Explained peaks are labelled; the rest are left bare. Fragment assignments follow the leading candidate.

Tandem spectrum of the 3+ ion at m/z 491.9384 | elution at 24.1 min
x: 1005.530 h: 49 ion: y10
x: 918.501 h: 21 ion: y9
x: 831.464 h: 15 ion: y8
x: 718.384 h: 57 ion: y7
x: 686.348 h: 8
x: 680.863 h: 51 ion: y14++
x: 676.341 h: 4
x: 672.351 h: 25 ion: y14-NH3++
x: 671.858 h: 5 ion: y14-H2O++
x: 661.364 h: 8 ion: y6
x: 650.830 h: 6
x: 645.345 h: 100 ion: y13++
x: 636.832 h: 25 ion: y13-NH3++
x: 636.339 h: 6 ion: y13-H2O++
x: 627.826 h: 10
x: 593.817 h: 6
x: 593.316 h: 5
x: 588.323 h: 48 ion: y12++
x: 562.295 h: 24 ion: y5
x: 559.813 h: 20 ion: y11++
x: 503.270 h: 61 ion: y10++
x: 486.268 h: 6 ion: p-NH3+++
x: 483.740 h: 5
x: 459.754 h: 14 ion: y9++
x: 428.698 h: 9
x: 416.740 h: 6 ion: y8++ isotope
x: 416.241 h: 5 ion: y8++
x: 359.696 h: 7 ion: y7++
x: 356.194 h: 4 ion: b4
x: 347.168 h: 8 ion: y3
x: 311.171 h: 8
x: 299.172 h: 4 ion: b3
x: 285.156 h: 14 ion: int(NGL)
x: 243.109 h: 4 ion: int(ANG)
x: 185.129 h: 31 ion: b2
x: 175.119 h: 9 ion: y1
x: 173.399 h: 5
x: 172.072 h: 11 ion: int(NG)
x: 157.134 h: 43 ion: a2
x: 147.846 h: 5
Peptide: LANGLSSLGVSKGDR, very high
Molecular formula: C61H108N20O22 | Calculated mass: 1472.7947 Da | Backbone bonds with an ion: 12 of 14 | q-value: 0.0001 | Order taken from the database: S11-K12, G13-D14

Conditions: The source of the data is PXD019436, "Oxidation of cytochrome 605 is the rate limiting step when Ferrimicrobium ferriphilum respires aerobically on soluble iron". Sample origin: Ferrimicrobium acidiphilum DSM 19497. Conditions of this sample: run type: fraction series; strain: DSM 19497; material: cells; fraction: basic reverse phase fraction 11. Protein digestion was performed with trypsin. The fragmentation method was HCD, and the measurements were made on Orbitrap Fusion.